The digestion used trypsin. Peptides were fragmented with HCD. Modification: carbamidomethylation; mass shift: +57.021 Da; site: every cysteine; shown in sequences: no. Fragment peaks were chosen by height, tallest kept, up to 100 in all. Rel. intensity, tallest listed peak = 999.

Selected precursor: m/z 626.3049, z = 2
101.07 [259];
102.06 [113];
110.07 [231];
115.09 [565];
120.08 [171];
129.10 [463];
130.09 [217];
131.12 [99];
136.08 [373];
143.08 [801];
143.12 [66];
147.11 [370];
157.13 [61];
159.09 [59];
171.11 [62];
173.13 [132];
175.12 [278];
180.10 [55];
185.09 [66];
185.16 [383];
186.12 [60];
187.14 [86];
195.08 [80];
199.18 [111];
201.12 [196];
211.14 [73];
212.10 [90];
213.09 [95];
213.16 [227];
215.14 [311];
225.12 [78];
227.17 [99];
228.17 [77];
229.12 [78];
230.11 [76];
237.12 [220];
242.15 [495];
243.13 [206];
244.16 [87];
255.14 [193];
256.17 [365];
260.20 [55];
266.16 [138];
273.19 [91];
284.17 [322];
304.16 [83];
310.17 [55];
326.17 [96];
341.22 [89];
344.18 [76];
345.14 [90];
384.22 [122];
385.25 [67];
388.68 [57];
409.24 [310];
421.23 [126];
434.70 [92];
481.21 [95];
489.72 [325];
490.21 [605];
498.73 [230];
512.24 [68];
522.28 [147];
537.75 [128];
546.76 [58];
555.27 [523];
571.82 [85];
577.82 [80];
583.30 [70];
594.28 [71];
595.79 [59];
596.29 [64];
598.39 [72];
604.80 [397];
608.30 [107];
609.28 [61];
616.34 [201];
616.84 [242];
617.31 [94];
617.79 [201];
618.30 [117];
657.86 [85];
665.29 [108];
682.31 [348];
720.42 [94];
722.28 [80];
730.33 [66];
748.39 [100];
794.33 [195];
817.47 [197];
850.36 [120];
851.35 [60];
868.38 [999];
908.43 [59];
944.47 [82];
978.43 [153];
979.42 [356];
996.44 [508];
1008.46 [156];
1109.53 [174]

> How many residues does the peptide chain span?
The peptide has 9 residues.

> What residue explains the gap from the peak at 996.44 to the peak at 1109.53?
Between the peaks lies a gap of 113.09, matching leucine or isoleucine (L/I), for which the residue mass is 113.08.

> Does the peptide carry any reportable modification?
Yes. Modification entry: carbamylation on the N-terminus.

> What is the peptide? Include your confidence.
1) (+43.01)-VIQWCTHHK, probability 99%

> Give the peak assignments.
y1 = 147.11 | y2 = 284.17 | y3 = 421.23 | y4 = 522.28 | y5 = 682.31 | y6 = 868.38 | y6²⁺ = 434.70 | y7 = 996.44 | y7²⁺ = 498.73 | y8 = 1109.53 | y8²⁺ = 555.27 | b1 = 143.08 | b2 = 256.17 | b3 = 384.22 | b5 = 730.33 | y1-H2O = 129.10 | y1-NH3 = 130.09 | y2-H2O = 266.16 | y5-NH3 = 665.29 | y6-H2O = 850.36 | y6-NH3 = 851.35 | y7-H2O = 978.43 | y7-NH3 = 979.42 | y7-H2O²⁺ = 489.72 | y7-NH3²⁺ = 490.21 | y8-NH3²⁺ = 546.76 | a1 = 115.09 | a2 = 228.17 | prec-NH3²⁺ = 617.79 | int IQ = 242.15 | imm(Q) = 101.07 | imm(H) = 110.07 | imm(W) = 159.09

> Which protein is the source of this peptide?
S-phase kinase-associated protein 1 (SKP1, P63208), residues 58 to 66.